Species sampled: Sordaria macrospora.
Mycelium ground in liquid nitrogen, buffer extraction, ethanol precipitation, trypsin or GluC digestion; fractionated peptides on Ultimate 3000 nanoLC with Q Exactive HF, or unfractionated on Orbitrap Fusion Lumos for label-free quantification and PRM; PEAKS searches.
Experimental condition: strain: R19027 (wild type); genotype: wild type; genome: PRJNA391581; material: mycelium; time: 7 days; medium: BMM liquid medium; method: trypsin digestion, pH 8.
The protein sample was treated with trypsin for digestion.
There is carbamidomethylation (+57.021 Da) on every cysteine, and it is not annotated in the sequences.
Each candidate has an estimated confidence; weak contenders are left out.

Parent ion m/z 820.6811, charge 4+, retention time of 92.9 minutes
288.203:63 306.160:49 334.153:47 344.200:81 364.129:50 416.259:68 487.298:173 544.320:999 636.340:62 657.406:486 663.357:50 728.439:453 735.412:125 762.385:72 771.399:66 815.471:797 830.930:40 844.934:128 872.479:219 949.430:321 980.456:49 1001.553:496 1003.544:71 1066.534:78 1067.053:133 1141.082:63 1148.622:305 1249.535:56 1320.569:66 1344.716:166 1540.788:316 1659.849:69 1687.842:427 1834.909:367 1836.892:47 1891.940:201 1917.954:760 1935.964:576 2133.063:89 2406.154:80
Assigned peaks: y2 (288.203); y3 (416.259); y4 (487.298); y5 (544.320); y6 (657.406); y7 (728.439); y8 (815.471); y9 (1001.553); y10 (1148.622); y12 (1344.716); b6 (636.340); b7 (735.412); b8 (872.479); b14 (1540.788); b15 (1687.842); b16 (1834.909); b17 (1935.964); b19 2+ (1066.534); b14-NH3 2+ (762.385); b17-H2O (1917.954); a15 (1659.849); FW-CO internal (306.160); FW internal (334.153)
Match: TVANHIVHPNLQSEFFTPVFWSALGAQLR (confidence 99%)
Modifications: none; Mass error: -1.1 ppm; Share of listed intensity explained: 82%; Backbone bonds with an ion: 16 of 28; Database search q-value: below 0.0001; Taxon: Sordaria macrospora